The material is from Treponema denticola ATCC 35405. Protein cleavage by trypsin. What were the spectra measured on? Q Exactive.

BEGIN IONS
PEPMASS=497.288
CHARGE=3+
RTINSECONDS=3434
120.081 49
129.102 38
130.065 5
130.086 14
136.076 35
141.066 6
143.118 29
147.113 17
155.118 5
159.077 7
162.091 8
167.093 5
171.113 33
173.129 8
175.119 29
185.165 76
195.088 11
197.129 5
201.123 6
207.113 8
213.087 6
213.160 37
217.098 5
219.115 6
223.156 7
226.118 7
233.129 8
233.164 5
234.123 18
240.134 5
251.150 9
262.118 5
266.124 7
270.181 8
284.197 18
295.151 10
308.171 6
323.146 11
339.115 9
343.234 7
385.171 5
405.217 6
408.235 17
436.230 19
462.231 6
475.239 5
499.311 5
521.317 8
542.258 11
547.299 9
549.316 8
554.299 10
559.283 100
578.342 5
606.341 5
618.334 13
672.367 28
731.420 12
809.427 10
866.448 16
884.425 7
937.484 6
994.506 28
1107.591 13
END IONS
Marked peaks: 141.066 = int. GT-H2O, 143.118 = int. VA-CO, 159.077 = int. GT, 167.093 = int. GH-CO, 171.113 = int. VA, 175.119 = y1, 185.165 = a2, 195.088 = int. GH, 213.160 = b2, 223.156 = int. HL-CO, 251.150 = int. HL, 266.124 = int. AGH, 270.181 = int. VAV, 284.197 = b3, 308.171 = int. GHL, 323.146 = int. GAGH, 385.171 = int. PGTE, 462.231 = y4, 542.258 = y5-NH3, 554.299 = y11(2+), 559.283 = y5, 672.367 = y6, 809.427 = y7, 866.448 = y8, 937.484 = y9, 994.506 = y10, 1107.591 = y11
Candidate: IVAVLGAGHLPGTER (0.99)
Chemical formula: C66H112N20O19 | Theoretical neutral mass: 1488.8413 Da | Matched intensity: 57% | Species: Treponema denticola | Neutral mass: 1488.842 Da